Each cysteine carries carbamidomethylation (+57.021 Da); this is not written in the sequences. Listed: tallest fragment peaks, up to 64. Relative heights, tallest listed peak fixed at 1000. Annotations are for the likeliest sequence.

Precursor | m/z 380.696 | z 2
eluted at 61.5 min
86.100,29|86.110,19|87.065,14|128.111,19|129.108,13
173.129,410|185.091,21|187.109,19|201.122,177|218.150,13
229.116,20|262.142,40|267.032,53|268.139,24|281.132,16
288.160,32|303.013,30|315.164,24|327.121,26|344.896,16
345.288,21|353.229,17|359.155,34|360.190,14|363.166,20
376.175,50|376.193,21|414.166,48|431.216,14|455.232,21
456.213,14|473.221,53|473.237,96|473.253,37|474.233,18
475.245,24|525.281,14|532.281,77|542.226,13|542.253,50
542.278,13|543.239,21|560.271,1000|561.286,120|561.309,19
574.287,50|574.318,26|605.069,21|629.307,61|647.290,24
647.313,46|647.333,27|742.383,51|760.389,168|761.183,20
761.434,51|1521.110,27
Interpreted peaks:
262.14 → y2+ +DK
473.24 → y4+ +PN
560.27 → y5+ +S
201.12 → b2+ +SI
288.16 → b3+ +S
359.16 → y3-NH3+
455.23 → y4-H2O+
456.21 → y4-NH3+
542.25 → y5-H2O+
543.24 → y5-NH3+
173.13 → a2+
760.39 → precursor+
414.17 → internal SPND
Call: SISPNDK, probability 0.65
Measured neutral mass: 759.377 Da

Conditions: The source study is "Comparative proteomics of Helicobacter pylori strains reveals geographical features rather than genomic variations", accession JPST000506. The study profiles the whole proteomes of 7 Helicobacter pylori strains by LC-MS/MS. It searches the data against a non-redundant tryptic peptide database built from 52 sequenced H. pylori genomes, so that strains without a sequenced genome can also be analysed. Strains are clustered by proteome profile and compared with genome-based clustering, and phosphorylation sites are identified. Experimental condition: organism: Helicobacter pylori. Digestion: trypsin.